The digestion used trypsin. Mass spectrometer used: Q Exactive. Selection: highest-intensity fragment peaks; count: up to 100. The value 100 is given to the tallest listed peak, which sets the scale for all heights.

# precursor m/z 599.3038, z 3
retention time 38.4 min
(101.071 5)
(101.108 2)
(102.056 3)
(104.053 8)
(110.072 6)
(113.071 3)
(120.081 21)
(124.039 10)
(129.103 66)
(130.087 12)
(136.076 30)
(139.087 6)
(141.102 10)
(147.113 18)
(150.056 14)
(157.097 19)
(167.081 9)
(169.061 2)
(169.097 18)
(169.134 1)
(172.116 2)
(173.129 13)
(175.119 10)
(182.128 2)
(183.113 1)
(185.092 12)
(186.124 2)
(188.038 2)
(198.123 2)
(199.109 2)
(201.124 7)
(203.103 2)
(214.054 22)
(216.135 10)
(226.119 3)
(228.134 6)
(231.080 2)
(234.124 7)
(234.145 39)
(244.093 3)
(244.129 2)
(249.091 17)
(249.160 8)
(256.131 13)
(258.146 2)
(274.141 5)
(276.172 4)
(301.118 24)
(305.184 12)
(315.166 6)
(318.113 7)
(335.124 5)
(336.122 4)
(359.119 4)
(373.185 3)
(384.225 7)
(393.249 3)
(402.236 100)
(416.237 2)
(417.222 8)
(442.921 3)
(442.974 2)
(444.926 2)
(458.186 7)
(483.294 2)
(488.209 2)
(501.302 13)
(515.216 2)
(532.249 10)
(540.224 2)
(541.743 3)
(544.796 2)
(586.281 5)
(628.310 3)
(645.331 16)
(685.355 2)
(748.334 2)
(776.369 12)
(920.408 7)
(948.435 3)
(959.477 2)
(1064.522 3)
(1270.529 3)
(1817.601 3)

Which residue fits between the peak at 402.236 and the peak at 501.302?
A gap of 99.066 fits valine (V), residue mass 99.068.

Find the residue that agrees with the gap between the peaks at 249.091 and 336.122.
The distance between the peaks is 87.031, which fits the residue mass of serine (S), 87.032.

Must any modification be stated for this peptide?
Yes, it bears oxidation on M2.

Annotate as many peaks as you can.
{"147.113": "y1", "234.145": "y2", "305.184": "y3", "402.236": "y4", "501.302": "y5", "249.091": "b2", "336.122": "b3", "541.743": "b9²⁺", "129.103": "y1-H2O", "130.087": "y1-NH3", "216.135": "y2-H2O", "384.225": "y4-H2O", "483.294": "y5-H2O", "185.092": "b2-CH4SO", "231.080": "b2-H2O", "318.113": "b3-H2O", "256.131": "internal PAS", "315.166": "internal SLN", "359.119": "internal DEN", "458.186": "internal DENV", "101.108": "Imm-K", "102.056": "Imm-E", "104.053": "Imm-M", "120.081": "Imm-F"}

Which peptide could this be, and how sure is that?
1. TM(+15.99)SLNFKDENVVPASK (99%)
Probable co-eluting peptide: EAEEKASYIMLDNQR [z=3] - y1 175.119, y3 417.222, y4 532.249, y5 645.331, y6 776.369